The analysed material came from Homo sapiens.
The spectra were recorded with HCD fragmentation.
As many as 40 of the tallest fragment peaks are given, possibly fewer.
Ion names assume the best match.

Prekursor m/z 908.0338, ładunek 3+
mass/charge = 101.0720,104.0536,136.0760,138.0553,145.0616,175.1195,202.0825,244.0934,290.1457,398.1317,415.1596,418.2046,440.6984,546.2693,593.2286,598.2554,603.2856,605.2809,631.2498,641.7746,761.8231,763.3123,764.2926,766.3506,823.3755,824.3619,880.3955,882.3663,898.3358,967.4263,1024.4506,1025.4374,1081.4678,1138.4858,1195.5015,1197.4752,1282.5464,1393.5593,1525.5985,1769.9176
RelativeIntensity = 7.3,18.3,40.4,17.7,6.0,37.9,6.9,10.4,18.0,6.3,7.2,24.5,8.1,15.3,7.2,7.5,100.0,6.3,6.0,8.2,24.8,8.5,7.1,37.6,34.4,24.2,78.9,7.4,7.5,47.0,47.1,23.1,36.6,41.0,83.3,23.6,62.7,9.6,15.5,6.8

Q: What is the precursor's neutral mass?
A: Take the m/z, subtract 1.00728, multiply what remains by 3, and you get 2721.080 Da.

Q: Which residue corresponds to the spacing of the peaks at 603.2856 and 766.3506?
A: The difference is 163.0650, which corresponds to tyrosine (Y), residue mass 163.0633.

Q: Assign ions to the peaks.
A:
y1 +R 175.1195
y2 +D 290.1457
y3 +Q 418.2046
y4 +Q 546.2693
y5 +G 603.2856
y6 +Y 766.3506
y7 +G 823.3755
y8 +G 880.3955
y8++ 440.6984
y9 +S 967.4263
y10 +G 1024.4506
y11 +G 1081.4678
y12 +G 1138.4858
y13 +G 1195.5015
y13++ 598.2554
y14 +S 1282.5464
y14++ 641.7746
y16++ +DQ 763.3123
b11 898.3358
b14 +GNQ 1197.4752
y15-NH3 1393.5593
int. SG 145.0616
int. SGG 202.0825
int. QD 244.0934
int. GNQD 415.1596
Q immonium 101.0720
M immonium 104.0536
Y immonium 136.0760

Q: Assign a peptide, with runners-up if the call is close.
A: MSSGGGSGGGYGNQDQSGGGGSGGYGQQDR
ID confidence: 99%
Also possible: none found